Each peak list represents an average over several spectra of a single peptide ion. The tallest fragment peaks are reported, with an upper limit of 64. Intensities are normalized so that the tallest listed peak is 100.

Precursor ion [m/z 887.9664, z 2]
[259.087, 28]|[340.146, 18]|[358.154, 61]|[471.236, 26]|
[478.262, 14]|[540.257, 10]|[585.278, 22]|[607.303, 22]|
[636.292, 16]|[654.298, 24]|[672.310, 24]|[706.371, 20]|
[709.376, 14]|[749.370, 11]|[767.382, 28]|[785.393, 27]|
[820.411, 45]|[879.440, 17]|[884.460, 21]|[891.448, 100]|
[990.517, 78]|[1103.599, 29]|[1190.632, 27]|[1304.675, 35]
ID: EEVINSLVANVESMIK (confidence 99%)
Formula: C76H131N19O27S; Matched intensity: 95%
Fragment ions: 259.087 is b2; 340.146 is b3-H2O; 358.154 is b3; 471.236 is b4; 478.262 is y4; 585.278 is b5; 607.303 is y5; 654.298 is b6-H2O; 672.310 is b6; 706.371 is y6; 709.376 is y13(2+); 767.382 is b7-H2O; 785.393 is b7; 820.411 is y7; 879.440 is prec-NH3(2+); 884.460 is b8; 891.448 is y8; 990.517 is y9; 1103.599 is y10; 1190.632 is y11; 1304.675 is y12

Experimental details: Sample source (organism): Zea mays. For these spectra the fragmentation method was CID.